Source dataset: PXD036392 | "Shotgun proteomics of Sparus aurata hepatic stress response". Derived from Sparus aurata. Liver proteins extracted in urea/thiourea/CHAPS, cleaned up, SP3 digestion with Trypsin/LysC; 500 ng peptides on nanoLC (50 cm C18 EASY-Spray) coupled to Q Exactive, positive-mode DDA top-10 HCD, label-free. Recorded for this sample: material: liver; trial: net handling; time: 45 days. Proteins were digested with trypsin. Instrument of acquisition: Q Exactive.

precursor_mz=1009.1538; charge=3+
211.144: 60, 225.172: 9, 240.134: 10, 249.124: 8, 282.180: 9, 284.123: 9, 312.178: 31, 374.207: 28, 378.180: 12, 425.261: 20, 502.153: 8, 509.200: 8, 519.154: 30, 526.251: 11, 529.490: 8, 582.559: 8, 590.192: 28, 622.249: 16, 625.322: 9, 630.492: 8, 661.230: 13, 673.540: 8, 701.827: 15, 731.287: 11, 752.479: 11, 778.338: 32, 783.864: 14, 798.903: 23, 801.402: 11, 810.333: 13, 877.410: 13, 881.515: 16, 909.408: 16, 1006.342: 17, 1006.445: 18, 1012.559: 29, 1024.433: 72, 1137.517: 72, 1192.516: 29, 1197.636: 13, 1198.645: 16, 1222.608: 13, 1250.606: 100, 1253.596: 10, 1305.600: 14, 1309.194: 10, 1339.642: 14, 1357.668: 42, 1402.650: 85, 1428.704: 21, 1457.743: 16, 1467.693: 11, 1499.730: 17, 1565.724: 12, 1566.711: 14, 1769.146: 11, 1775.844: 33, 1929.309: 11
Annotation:
- 378.180: y3
- 622.249: y5
- 778.338: y7
- 877.410: y8
- 1006.445: y9
- 1192.516: y11
- 1305.600: y12
- 1402.650: y13
- 701.827: y13^2
- 1565.724: y14
- 1775.844: y16
- 810.333: b8
- 909.408: b9
- 1024.433: b10
- 1137.517: b11
- 1250.606: b12
- 1222.608: a12
- 211.144: int(IP)
- 374.207: int(PIY)
- 526.251: int(PLGEE)
- 625.322: int(PLGEEV)
Hits:
1) GVHPC(cam)MGAVDLIPIYPLGEEVGVEDC(cam)AK 0.99
Modifications: carbamidomethylation on C5 and carbamidomethylation on C26
Molecular formula: C132H209N33O42S3
Mass error: +0.0 ppm
Explained intensity: 55%
Bonds covered: 14 of 27
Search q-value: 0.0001
From protein: Formiminotransferase cyclodeaminase N-terminal like 1 (ftcdnl1, A0A671V7N3)
Location: 92-119